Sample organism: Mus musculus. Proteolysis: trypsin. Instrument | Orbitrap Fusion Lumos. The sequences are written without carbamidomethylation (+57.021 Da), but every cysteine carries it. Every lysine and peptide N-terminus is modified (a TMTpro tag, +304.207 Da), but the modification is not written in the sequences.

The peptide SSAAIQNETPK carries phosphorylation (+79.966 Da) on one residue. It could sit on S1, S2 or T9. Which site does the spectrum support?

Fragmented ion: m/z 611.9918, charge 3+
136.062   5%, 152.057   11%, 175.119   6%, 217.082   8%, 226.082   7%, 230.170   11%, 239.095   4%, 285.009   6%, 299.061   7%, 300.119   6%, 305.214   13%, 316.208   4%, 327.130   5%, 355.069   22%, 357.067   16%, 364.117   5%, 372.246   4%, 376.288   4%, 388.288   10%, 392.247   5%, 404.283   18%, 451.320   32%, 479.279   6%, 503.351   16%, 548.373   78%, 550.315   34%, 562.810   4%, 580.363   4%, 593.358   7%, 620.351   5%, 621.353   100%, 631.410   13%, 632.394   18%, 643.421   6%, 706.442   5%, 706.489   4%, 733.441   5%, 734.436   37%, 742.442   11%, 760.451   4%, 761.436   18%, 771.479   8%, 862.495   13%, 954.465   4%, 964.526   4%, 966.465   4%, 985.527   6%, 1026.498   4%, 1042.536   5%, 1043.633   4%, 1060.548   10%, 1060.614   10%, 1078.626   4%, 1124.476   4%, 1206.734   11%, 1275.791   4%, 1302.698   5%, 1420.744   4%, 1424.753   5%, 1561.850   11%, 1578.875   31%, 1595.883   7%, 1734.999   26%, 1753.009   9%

It is T9, and not S2, that fits b3 at 550.315, b4 at 621.353 and b5 at 734.436. The signal assigned to b3 at 550.315, b4 at 621.353 and b5 at 734.436 is compatible with T9 and not with S1. Site assignment: T9 (SSAAIQNET(ph)PK).

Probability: 99%
Interpreted peaks: 305.214 -> intact tag | 316.208 -> y3-H3PO4 2+ | 392.247 -> b1 | 451.320 -> y1 | 479.279 -> b2 | 548.373 -> y2 | 550.315 -> b3 | 593.358 -> a4 | 621.353 -> b4 | 631.410 -> y3-H3PO4 | 706.442 -> a5 | 734.436 -> b5 | 760.451 -> y4-H3PO4 | 862.495 -> b6 | 954.465 -> y5-H2O